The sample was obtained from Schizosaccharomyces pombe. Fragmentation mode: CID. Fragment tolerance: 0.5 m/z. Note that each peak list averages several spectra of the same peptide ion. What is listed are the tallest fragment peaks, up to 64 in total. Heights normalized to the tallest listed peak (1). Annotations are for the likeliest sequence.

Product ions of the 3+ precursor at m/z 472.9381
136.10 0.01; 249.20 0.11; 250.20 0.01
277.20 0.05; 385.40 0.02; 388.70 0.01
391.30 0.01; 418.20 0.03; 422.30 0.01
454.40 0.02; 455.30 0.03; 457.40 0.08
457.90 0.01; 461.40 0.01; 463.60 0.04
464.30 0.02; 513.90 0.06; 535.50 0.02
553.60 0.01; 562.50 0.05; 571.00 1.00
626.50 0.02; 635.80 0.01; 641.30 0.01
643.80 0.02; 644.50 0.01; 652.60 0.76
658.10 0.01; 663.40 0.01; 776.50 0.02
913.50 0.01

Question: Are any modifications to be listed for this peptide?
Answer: No.

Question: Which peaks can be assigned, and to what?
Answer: 249.20 (a2); 277.20 (b2); 457.40 (y7++); 513.90 (y8++); 571.00 (y9++); 652.60 (y10++); 663.40 (y5); 776.50 (y6)

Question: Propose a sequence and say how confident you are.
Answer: IYNIHLQIFQK 0.99

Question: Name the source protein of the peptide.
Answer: Pre-mRNA-processing factor 39 (prp39, O74970), residues 242 to 252.

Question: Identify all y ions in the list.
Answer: y5, y6, y7, y8, y9 and y10.

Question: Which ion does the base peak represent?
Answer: m/z: 571.00 | Ion: y9++ | Description: the last 9 residues (NIHLQIFQK), charge 2+